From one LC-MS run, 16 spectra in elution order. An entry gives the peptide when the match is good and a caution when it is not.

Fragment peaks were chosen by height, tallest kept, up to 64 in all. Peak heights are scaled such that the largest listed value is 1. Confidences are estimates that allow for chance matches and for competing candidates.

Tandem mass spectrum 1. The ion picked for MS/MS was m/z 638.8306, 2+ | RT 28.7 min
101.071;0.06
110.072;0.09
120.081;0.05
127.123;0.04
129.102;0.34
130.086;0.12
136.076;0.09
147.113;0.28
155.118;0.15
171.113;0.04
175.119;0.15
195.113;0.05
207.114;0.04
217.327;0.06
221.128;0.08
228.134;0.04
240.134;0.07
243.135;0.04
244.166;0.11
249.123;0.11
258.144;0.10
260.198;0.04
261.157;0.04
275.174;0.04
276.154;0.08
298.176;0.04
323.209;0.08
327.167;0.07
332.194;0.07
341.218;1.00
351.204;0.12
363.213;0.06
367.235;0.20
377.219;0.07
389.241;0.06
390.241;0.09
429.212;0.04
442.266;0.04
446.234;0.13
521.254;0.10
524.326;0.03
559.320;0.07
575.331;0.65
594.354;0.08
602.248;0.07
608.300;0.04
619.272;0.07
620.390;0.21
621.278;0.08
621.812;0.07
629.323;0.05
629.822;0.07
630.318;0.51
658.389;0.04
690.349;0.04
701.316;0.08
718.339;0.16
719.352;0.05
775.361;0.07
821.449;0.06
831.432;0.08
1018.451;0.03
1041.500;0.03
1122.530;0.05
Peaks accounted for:
147.113 y1 +K
275.174 y2 +Q
332.194 y3 +G
446.234 y4 +N
559.320 y5 +I
658.389 y6 +V
821.449 y7 +Y
1122.530 y10 +GDE
155.118 b1 +[Delta:H(2)C(2)]-K
327.167 b3 +GD
619.272 b5 +EY
718.339 b6 +V
831.432 b7 +I
129.102 y1-H2O
130.086 y1-NH3
258.144 y2-NH3
429.212 y4-NH3
195.113 b2-NH3
602.248 b5-NH3
701.316 b6-NH3
127.123 a1
690.349 a6
629.822 precursor-H2O++
630.318 precursor-NH3++
101.071 immonium Q
136.076 immonium Y
Peptide call: [Delta:H(2)C(2)]-KGDEYVINGQK, 0.90
Mods: an acetaldehyde adduct on the N-terminus

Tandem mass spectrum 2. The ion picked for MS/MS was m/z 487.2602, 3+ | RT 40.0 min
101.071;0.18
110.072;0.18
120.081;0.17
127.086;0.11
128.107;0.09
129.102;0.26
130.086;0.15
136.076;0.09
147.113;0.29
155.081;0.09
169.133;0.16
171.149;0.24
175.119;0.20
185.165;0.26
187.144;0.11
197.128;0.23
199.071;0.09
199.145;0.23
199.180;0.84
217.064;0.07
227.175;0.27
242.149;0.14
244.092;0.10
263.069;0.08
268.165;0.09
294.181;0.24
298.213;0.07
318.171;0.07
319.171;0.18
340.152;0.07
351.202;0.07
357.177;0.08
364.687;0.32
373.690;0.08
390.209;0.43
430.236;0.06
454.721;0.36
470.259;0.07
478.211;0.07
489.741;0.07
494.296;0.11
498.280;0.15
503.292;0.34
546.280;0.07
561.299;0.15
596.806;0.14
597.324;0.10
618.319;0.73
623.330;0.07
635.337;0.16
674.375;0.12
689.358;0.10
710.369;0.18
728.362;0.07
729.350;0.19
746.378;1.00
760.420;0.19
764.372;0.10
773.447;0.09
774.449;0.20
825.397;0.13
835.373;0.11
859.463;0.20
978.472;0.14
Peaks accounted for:
175.119 y1 +R
498.280 y4 +SHV
635.337 y5 +H
318.171 y5++
764.372 y6 +E
978.472 y8 +DV
489.741 y8++
546.280 y9++ +I
596.806 y10++ +T
197.128 b2 +[Delta:H(2)C(2)]-LG
268.165 b3 +A
597.324 b6 +TID
373.690 y6-H2O++
351.202 b4-H2O
169.133 a2
110.072 immonium H
Peptide call: [Delta:H(2)C(2)]-LGATIDVEHSHVR, 0.85
Mods: an acetaldehyde adduct on the N-terminus

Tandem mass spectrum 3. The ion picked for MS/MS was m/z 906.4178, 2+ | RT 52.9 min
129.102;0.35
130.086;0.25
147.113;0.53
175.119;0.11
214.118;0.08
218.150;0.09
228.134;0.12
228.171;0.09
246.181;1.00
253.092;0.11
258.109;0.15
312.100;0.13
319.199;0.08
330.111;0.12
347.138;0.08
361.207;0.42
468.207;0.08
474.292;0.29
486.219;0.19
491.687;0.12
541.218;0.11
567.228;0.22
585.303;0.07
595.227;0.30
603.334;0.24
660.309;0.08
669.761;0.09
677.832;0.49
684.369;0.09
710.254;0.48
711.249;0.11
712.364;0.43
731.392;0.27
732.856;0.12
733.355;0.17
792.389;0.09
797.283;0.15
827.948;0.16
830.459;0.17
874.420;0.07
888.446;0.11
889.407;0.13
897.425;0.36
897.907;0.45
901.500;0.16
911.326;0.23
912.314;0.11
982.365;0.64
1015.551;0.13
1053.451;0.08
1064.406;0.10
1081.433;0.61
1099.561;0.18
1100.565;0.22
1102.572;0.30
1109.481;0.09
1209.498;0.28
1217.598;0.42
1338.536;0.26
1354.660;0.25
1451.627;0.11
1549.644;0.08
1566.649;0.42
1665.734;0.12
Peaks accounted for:
147.113 y1 +K
246.181 y2 +V
361.207 y3 +D
474.292 y4 +L
603.334 y5 +E
731.392 y6 +Q
830.459 y7 +V
901.500 y8 +A
1102.572 y10 +SN
1217.598 y11 +D
1354.660 y12 +H
677.832 y12++
330.111 b3 +C[Pyro-carbamidomethyl]SV
595.227 b5 +QH
710.254 b6 +D
797.283 b7 +S
911.326 b8 +N
982.365 b9 +A
491.687 b9++
1081.433 b10 +V
541.218 b10++
1209.498 b11 +Q
1338.536 b12 +E
1451.627 b13 +L
1566.649 b14 +D
129.102 y1-H2O
130.086 y1-NH3
228.171 y2-H2O
732.856 y13-H2O++
312.100 b3-H2O
1064.406 b10-NH3
897.907 precursor-NH3++
228.134 int(VQ)
253.092 int(HD)
258.109 int(QE)
486.219 int(QELD)
733.355 y13-H2O++ M+1
Peptide call: C[Pyro-carbamidomethyl]SVQHDSNAVQELDVK, 0.70

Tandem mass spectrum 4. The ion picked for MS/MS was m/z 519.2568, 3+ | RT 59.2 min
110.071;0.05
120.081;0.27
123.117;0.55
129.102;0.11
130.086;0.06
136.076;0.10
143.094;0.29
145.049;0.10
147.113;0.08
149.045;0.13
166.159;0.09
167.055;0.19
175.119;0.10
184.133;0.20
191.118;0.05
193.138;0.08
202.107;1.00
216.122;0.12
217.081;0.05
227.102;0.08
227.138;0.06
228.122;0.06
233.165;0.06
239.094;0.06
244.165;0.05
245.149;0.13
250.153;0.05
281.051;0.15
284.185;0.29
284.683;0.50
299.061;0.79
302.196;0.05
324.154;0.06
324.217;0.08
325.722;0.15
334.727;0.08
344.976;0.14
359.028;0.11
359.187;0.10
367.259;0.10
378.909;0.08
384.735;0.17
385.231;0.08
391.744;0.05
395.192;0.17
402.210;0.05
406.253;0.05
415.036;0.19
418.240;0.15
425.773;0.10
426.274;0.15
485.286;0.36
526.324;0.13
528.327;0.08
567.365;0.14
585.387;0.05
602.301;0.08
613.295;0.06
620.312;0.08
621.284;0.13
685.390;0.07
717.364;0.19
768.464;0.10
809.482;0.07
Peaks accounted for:
175.119 y1 +R
418.240 y4 +SGV
620.312 y5 +W[Oxidation]
717.364 y6 +P
359.187 y6++
613.295 b6
602.301 y5-H2O
191.118 a2
120.081 immonium F
Peptide call: FAPPEAPEPW[Oxidation]SGVR, 0.40

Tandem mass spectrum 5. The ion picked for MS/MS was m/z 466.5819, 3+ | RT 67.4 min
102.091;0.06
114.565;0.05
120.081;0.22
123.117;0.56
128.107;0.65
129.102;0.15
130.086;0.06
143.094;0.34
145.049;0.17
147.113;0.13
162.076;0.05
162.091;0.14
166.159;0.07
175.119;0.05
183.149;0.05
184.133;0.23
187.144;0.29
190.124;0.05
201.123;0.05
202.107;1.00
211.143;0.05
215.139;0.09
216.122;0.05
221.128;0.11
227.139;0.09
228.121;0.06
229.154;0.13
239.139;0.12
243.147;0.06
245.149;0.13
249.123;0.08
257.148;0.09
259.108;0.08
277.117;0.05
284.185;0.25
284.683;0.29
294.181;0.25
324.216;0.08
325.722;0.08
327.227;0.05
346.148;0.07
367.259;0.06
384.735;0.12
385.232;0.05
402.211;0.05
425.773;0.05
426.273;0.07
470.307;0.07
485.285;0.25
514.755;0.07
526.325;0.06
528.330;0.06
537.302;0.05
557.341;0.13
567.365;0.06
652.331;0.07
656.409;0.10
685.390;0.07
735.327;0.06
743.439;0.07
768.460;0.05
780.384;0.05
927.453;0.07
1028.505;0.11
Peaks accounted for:
147.113 y1 +K
294.181 y2 +F
537.302 y4 +KD
652.331 y5 +D
780.384 y6 +Q
927.453 y7 +F
1028.505 y8 +T
514.755 y8++
257.148 b2 +[Acetyl]-IT
129.102 y1-H2O
130.086 y1-NH3
239.139 b2-H2O
128.107 a1
229.154 a2
120.081 immonium F
Peptide call: [Acetyl]-ITITFQDKDFK, 0.80

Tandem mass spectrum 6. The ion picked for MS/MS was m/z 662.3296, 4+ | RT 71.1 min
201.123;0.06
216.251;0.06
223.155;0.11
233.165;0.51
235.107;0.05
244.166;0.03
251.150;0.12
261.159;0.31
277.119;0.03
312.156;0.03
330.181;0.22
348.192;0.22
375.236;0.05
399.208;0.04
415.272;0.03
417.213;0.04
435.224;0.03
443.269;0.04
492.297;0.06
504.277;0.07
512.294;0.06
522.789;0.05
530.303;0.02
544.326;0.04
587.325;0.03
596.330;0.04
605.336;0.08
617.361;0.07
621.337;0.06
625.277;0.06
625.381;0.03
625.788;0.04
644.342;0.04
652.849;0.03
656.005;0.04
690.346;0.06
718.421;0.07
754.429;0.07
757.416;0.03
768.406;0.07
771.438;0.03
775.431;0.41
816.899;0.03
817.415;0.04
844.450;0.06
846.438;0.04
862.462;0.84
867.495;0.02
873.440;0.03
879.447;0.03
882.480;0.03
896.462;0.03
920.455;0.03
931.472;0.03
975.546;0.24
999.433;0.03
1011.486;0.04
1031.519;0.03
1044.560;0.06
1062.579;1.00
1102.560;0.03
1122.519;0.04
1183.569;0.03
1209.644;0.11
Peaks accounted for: nothing assigned
Peptide call: unidentified

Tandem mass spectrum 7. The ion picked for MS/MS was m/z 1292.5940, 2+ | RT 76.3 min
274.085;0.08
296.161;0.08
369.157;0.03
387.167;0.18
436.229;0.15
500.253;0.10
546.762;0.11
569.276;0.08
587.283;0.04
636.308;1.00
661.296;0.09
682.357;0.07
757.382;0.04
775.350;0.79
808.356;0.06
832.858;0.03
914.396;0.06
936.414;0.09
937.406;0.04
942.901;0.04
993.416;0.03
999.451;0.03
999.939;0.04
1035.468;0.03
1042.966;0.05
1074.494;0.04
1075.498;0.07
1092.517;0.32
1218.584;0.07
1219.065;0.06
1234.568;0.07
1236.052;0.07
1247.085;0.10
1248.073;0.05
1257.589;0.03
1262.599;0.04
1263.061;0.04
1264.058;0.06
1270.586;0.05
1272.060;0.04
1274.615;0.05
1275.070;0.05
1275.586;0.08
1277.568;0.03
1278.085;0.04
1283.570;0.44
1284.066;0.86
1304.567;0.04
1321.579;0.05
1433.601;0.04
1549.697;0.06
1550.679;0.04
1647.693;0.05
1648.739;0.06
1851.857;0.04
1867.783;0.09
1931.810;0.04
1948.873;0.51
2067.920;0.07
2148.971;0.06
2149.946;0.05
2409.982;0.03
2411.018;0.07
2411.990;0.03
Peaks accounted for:
436.229 y3 +FNR
636.308 y5 +AE
808.356 y7 +GD
936.414 y8 +Q
1092.517 y9 +R
1321.579 y11 +ND
661.296 y11++
1549.697 y13 +VE
775.350 y13++
832.858 y14++ +D
914.396 y15++ +Y
942.901 y16++ +G
999.451 y17++ +L
1042.966 y18++ +S
1236.052 y21++ +C[Carbamidomethyl]LI
274.085 b2 +[Acetyl]-AC[Carbamidomethyl]
387.167 b3 +L
500.253 b4 +I
587.283 b5 +S
757.382 b7 +LG
1035.468 b9 +YD
1648.739 b14
1948.873 b17 +QGD
2148.971 b19 +AE
1074.494 y9-H2O
1075.498 y9-NH3
1304.567 y11-NH3
1433.601 y12-NH3
1647.693 y14-NH3
1867.783 y16-NH3
2067.920 y18-NH3
369.157 b3-H2O
569.276 b5-H2O
682.357 b6-H2O
1931.810 b17-NH3
1283.570 precursor-H2O++
1284.066 precursor-NH3++
Peptide call: [Acetyl]-AC[Carbamidomethyl]LISLGYDVENDRQGDAEFNR, 0.80

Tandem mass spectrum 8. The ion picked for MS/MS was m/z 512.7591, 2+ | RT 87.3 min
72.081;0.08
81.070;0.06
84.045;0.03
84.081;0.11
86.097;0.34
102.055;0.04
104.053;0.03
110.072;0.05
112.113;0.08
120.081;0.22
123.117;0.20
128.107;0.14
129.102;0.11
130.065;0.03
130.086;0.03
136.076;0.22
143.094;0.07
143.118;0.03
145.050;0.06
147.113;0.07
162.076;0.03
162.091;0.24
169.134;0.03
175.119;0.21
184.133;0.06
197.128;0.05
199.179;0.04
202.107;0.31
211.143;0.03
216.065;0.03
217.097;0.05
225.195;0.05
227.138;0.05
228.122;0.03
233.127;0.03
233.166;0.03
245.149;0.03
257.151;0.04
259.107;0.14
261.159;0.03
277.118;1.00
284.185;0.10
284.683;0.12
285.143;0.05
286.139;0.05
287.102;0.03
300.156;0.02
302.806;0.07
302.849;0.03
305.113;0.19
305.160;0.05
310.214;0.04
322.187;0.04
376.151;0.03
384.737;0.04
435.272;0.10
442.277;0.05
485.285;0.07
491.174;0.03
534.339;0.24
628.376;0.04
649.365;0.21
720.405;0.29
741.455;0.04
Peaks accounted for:
175.119 y1 +R
322.187 y2 +F
435.272 y3 +L
534.339 y4 +V
649.365 y5 +D
720.405 y6 +A
305.113 b2 +[Delta:H(2)C(2)]-DY
376.151 b3 +A
491.174 b4 +D
305.160 y2-NH3
287.102 b2-H2O
277.118 a2
233.166 int(LF-CO)
261.159 int(LF)
286.139 int(ADV)
72.081 immonium V
86.097 immonium L/I
120.081 immonium F
136.076 immonium Y
Peptide call: [Delta:H(2)C(2)]-DYADVLFR, 0.85
Mods: an acetaldehyde adduct on the N-terminus

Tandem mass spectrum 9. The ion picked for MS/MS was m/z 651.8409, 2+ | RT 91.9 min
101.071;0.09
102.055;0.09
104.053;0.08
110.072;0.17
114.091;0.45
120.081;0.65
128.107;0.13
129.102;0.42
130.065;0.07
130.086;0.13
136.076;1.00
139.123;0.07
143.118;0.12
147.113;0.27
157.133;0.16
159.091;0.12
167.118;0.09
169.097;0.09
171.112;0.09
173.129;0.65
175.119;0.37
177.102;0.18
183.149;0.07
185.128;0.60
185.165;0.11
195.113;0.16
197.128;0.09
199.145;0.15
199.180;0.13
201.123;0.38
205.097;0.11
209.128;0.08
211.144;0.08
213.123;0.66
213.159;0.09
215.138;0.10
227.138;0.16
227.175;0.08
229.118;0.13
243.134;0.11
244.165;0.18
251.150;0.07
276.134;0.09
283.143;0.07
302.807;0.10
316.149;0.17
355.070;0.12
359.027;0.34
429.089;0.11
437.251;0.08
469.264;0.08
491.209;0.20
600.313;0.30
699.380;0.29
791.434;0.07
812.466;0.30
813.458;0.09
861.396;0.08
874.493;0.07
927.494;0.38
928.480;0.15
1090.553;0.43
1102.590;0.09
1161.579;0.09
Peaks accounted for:
175.119 y1 +R
437.251 y3 +YV
600.313 y4 +Y
699.380 y5 +V
812.466 y6 +L
927.494 y7 +D
1090.553 y8 +Y
1161.579 y9 +A
213.123 b2 +[Acetyl]-VA
491.209 b4 +YD
195.113 b2-H2O
114.091 a1
185.128 a2
185.165 int(LV-CO)
201.123 int(DL-CO)
213.159 int(LV)
229.118 int(DL)
136.076 immonium Y
Peptide call: [Acetyl]-VAYDLVYYVR, 0.85
Mods: acetylation on the N-terminus

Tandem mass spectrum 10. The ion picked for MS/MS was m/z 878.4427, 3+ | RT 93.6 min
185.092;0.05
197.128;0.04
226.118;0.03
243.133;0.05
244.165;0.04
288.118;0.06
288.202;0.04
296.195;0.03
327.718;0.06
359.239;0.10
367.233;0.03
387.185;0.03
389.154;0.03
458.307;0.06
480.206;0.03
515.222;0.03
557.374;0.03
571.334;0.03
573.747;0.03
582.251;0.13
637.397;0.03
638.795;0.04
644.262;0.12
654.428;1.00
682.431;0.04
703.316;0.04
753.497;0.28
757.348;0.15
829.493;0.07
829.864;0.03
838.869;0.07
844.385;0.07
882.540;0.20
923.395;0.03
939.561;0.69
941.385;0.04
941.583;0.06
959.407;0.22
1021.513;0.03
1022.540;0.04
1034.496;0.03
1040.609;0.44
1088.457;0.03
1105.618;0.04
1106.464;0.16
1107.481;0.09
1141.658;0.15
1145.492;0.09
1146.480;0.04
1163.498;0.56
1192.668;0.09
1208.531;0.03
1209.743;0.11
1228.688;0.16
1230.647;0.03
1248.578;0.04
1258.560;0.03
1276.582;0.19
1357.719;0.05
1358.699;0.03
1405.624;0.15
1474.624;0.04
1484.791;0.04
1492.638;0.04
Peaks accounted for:
288.202 y2 +IR
359.239 y3 +A
458.307 y4 +V
557.374 y5 +V
654.428 y6 +P
327.718 y6++
753.497 y7 +V
882.540 y8 +E
939.561 y9 +G
1040.609 y10 +T
1141.658 y11 +T
571.334 y11++
1228.688 y12 +S
1357.719 y13 +E
515.222 b4
644.262 b5 +E
757.348 b6 +L
844.385 b7 +S
959.407 b8 +D
480.206 b8++
1163.498 b10 +FG
582.251 b10++
1276.582 b11 +L
638.795 b11++
1405.624 b12 +E
703.316 b12++
637.397 y6-NH3
1088.457 b9-H2O
1145.492 b10-H2O
1258.560 b11-H2O
838.869 b15-H2O++
1248.578 a11
197.128 int(VP)
243.133 int(EL)
288.118 int(TGE)
296.195 int(VPV)
367.233 int(PVVA)
387.185 int(GLES)
Peptide call: [Acetyl]-TFSHELSDFGLESTTGEVPVVAIR, 0.80

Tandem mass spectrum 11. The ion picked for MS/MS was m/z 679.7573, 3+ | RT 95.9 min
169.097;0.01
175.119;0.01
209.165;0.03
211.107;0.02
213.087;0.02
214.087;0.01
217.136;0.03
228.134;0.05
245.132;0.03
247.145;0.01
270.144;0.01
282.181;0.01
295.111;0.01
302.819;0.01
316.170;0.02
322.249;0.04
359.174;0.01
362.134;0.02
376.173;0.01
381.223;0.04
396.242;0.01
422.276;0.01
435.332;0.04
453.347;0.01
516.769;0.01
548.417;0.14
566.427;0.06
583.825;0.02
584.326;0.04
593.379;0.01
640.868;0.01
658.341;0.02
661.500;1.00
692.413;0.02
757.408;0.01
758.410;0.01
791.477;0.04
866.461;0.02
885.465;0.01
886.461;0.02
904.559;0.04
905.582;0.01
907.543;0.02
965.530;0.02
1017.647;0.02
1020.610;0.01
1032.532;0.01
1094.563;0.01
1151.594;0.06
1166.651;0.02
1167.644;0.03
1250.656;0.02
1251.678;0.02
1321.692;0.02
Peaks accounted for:
381.223 y3 +PHK
593.379 y5 +VL
907.543 y8 +NSI
1020.610 y9 +L
282.181 b5++
692.413 b6 +E
791.477 b7 +V
396.242 b7++
904.559 b8 +L
1017.647 b9 +I
Peptide call: [Delta:H(2)C(2)]-VRIPAEVLILNSIVLPHK, 0.25

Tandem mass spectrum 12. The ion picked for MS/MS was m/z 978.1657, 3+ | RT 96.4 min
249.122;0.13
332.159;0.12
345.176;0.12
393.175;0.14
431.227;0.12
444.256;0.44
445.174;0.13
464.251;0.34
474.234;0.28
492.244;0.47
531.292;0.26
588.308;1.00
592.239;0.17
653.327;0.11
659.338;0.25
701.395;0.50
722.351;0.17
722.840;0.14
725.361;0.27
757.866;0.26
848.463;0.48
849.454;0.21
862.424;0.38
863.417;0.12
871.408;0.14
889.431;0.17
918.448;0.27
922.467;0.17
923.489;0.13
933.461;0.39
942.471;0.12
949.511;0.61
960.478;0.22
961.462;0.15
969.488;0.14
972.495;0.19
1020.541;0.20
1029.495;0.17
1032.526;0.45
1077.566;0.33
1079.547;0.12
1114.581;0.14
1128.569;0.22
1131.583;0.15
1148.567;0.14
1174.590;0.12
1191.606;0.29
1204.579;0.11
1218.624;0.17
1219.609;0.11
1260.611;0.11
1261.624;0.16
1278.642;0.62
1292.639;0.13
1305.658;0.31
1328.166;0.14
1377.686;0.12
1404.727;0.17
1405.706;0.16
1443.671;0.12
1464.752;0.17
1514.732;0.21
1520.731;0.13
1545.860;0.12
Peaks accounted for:
725.361 y7
862.424 y8 +H
933.461 y9 +A
1032.526 y10 +V
1131.583 y11 +V
1218.624 y12 +S
1305.658 y13 +S
653.327 y13++
1114.581 y22++
445.174 b3 +[Acetyl]-IC[Carbamidomethyl]E
592.239 b4 +F
918.448 b7 +LGR
1128.569 b9 +PL
1443.671 b12 +GEE
722.351 b12++
1514.732 b13 +A
757.866 b13++
1292.639 b24++
1328.166 b25++ +A
332.159 y3-NH3
1077.566 y21-NH3++
942.471 b17-NH3++
1174.590 b22-H2O++
972.495 precursor-NH3+++
Peptide call: [Acetyl]-IC[Carbamidomethyl]EFLGRPLGEEALSSVVAHSAFAAMK, 0.70

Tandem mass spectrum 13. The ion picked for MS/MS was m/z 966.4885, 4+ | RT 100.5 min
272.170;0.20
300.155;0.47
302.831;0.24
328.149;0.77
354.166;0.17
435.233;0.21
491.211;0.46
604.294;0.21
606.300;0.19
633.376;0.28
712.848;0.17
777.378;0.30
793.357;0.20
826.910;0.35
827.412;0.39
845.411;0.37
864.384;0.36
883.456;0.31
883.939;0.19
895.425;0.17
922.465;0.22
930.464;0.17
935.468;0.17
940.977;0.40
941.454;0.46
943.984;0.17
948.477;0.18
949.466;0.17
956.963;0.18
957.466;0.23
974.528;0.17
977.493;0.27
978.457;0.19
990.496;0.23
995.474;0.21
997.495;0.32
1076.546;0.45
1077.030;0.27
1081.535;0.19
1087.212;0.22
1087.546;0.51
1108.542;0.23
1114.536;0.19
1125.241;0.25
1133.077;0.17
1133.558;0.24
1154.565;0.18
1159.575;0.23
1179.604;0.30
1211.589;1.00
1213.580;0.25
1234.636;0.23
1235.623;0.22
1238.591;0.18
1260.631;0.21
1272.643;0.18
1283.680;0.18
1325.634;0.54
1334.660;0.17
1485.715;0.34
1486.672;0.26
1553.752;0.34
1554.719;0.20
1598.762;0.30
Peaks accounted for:
793.357 y7
864.384 y8 +A
977.493 y9 +L
1114.536 y10 +H
1211.589 y11 +P
606.300 y11++
1325.634 y12 +N
712.848 y13++ +V
1553.752 y14 +E
777.378 y14++
826.910 y15++ +V
883.456 y16++ +L
940.977 y17++ +D
997.495 y18++ +L
1076.546 y20++ +SA
1133.077 y21++ +L
1087.212 y30+++
328.149 b3 +[Acetyl]-EGV
491.211 b4 +Y
604.294 b5 +I
1213.580 b10
1485.715 b13 +NTG
1598.762 b14 +L
935.468 b17++ +LSA
1260.631 b23-H2O++
300.155 a3
827.412 y15++ M+1
1087.546 y30+++ M+1
Peptide call: [Acetyl]-EGVYITEEIHNTGLLSALDLVEVNPHLATSEEEAK, 0.90
Mods: acetylation on the N-terminus

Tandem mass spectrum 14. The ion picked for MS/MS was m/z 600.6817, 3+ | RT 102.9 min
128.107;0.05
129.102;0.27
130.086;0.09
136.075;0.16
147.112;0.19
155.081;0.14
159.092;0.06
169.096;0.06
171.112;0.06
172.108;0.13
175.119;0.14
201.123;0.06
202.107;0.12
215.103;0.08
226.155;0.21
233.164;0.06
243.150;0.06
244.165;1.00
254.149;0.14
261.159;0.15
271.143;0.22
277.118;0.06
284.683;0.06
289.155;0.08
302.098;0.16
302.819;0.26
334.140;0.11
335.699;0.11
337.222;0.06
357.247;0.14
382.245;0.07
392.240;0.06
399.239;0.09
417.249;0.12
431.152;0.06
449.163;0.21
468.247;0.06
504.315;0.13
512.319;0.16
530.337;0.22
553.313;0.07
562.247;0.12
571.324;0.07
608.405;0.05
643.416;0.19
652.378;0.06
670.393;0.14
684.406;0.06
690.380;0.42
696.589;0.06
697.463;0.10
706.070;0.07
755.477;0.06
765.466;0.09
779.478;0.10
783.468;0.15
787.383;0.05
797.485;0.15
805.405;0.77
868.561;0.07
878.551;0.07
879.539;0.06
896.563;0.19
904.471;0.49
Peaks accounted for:
147.112 y1 +K
244.165 y2 +P
357.247 y3 +L
504.315 y4 +F
690.380 y6 +GE
805.405 y7 +D
904.471 y8 +V
289.155 b2 +[Acetyl]-VF
417.249 b3 +K
530.337 b4 +I
643.416 b5 +I
797.485 b7 +PG
896.563 b8 +V
129.102 y1-H2O
130.086 y1-NH3
226.155 y2-H2O
787.383 y7-H2O
271.143 b2-H2O
399.239 b3-H2O
512.319 b4-H2O
779.478 b7-H2O
878.551 b8-H2O
879.539 b8-NH3
261.159 a2
868.561 a8
155.081 int(PG)
215.103 int(VD)
254.149 int(PGV)
277.118 int(EF)
302.098 int(DGE)
334.140 int(GEF)
449.163 int(DGEF)
468.247 int(PGVVD)
Peptide call: [Acetyl]-VFKIIPGVVDGEFLPK, 0.80

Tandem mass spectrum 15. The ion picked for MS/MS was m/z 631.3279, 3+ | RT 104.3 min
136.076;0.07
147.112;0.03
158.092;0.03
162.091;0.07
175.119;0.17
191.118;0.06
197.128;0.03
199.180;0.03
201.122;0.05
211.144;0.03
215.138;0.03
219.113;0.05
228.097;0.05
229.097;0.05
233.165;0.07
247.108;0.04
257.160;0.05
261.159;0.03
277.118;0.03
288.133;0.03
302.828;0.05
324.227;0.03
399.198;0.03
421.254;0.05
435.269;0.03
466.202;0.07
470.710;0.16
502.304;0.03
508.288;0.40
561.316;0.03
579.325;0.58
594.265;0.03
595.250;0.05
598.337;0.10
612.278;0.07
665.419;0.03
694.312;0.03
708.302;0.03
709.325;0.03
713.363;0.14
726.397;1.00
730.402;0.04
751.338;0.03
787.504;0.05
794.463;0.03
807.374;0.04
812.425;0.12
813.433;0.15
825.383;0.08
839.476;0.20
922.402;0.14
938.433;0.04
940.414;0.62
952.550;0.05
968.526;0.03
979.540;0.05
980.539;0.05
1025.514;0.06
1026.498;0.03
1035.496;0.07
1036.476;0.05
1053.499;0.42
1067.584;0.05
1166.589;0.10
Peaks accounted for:
175.119 y1 +R
421.254 y3 +FV
508.288 y4 +S
579.325 y5 +A
726.397 y6 +F
839.476 y7 +I
952.550 y8 +I
1067.584 y9 +D
247.108 b2 +[Acetyl]-FG
612.278 b5 +VEH
825.383 b7 +NV
940.414 b8 +D
470.710 b8++
1053.499 b9 +I
1166.589 b10 +I
158.092 y1-NH3
257.160 y2-NH3
561.316 y5-H2O
229.097 b2-H2O
594.265 b5-H2O
708.302 b6-H2O
807.374 b7-H2O
922.402 b8-H2O
1035.496 b9-H2O
1036.476 b9-NH3
162.091 a1
219.113 a2
233.165 int(IF-CO)
261.159 int(IF)
466.202 int(HNVD)
Peptide call: [Acetyl]-FGVEHNVDIIFASFVR, 0.80

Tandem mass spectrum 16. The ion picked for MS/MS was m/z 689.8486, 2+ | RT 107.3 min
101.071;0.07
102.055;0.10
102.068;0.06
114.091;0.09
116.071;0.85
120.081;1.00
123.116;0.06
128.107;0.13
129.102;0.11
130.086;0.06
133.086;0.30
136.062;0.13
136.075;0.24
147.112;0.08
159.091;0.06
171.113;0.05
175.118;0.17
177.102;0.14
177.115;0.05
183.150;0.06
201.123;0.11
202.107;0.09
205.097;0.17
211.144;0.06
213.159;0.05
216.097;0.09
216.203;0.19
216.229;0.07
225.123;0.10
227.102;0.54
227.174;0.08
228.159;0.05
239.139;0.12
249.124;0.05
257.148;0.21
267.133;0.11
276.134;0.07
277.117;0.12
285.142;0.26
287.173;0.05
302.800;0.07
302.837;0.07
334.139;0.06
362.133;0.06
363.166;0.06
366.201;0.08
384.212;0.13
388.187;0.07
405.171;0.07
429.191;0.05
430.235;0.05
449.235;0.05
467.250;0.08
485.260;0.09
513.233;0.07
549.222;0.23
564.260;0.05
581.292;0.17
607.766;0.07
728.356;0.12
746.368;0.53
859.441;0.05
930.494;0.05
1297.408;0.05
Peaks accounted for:
116.071 y1 +P
285.142 b2 +[Acetyl]-EI
384.212 b3 +V
485.260 b4 +T
746.368 b6 +NF
859.441 b7 +L
930.494 b8 +A
227.102 y2-H2O
267.133 b2-H2O
366.201 b3-H2O
467.250 b4-H2O
581.292 b5-H2O
728.356 b6-H2O
257.148 a2
177.102 int(GF-CO)
201.123 int(VT)
205.097 int(GF)
213.159 int(IV)
216.097 int(TN)
249.124 int(FE-CO)
276.134 int(AGF)
277.117 int(FE)
334.139 int(GFE)
363.166 int(TNF)
102.055 immonium E
120.081 immonium F
Peptide call: [Acetyl]-EIVTNFLAGFEP, 0.85
Mods: acetylation on the N-terminus

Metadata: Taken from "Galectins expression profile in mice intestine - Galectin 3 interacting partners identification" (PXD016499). Organism: Mus musculus. Sample conditions: strain: C57BL/6; material: jejunum enterocytes. The proteins were cleaved with trypsin. Method used for fragmentation: HCD.